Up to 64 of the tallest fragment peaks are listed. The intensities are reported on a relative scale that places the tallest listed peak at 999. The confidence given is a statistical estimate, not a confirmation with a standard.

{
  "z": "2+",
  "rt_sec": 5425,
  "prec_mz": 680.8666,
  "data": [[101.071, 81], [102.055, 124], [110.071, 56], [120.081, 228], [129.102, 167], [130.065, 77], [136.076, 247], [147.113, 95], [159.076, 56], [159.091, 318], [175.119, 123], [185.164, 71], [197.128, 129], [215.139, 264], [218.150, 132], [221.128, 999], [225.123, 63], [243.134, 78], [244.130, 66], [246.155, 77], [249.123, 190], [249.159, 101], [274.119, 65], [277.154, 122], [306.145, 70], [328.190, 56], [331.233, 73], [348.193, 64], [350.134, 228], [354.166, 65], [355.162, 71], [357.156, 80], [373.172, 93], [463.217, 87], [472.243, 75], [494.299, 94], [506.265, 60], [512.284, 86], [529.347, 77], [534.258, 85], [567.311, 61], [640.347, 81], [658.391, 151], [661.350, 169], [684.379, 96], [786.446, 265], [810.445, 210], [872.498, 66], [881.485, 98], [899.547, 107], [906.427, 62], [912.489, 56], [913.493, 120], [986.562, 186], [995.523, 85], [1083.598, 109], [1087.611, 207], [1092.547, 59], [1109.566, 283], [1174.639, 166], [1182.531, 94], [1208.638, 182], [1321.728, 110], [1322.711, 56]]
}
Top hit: WSTSLQEALVAR - very strong, 99%
PTMs: none
Monoisotopic mass: 1359.7147 Da
Error: +2.9 ppm
Cleavages seen: 8 of 11
Measured neutral mass: 1359.719 Da
What each peak is: {"Imm-Q": 101.071, "Imm-E": 102.055, "Imm-W": 159.091, "y1+": 175.119, "y2+": 246.155, "b2+": 274.119, "b3-H2O+": 357.156, "y5+": 529.347, "y6+": 658.391, "y7+": 786.446, "y9+": 986.562, "y10+": 1087.611, "y11+": 1174.639}
Looks chimeric with: TFGTVDVLVNNAGIQHVEK (3+, m/z 681.03): y1+ 147.113, b2+ 249.123, b3+ 306.145, b5+ 506.265, y4+ 512.284, y7+ 810.445, y8+ 881.485, y9+ 995.523, y10+ 1109.566, y11+ 1208.638, y12+ 1321.728

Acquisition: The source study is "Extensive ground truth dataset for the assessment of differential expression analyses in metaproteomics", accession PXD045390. The protein sample was treated with trypsin for digestion. Acquisition details: instrument Orbitrap Exploris 480, fragmentation HCD.